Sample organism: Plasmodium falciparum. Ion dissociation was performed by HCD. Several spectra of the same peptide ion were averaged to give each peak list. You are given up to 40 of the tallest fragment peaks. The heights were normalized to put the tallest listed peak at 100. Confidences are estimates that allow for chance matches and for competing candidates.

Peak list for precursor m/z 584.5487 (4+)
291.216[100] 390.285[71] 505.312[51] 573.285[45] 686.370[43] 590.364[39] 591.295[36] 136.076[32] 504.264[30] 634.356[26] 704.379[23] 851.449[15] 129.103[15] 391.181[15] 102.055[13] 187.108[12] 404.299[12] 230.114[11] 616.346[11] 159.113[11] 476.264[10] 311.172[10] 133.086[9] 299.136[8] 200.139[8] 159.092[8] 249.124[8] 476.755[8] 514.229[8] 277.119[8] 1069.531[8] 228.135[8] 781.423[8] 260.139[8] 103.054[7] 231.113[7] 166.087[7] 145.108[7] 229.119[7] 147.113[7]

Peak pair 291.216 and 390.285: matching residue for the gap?
Delta = 99.069; match: valine (V) (residue mass 99.068).

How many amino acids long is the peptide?
Residue count: 18.

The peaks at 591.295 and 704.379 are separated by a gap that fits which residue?
With a residue mass of 113.084, leucine or isoleucine (L/I) matches the gap of 113.084.

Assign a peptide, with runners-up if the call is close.
[iTRAQ4plex]-DMISIFTQSVSSNFEDVK[iTRAQ4plex]
Est. probability: 99%
Also possible: none close

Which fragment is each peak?
291.216 y1+
390.285 y2+
505.312 y3+
634.356 y4+
781.423 y5+
1069.531 y8+
260.139 b1+
391.181 b2+
504.264 b3+
591.295 b4+
704.379 b5+
851.449 b6+
616.346 y4-H2O+
573.285 b4-H2O+
686.370 b5-H2O+
476.264 a3+
159.113 SV-CO internal
187.108 SV internal
230.114 TQ internal
231.113 FT-H2O internal
249.124 FT internal
277.119 FE internal
102.055 imm E
145.108 tag ion

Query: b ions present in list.
b1, b2, b3, b4, b5 and b6.

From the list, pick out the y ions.
y1, y2, y3, y4, y5 and y8.

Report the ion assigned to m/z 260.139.
m/z 260.139 = b1+; the first residue (D), charge 1+.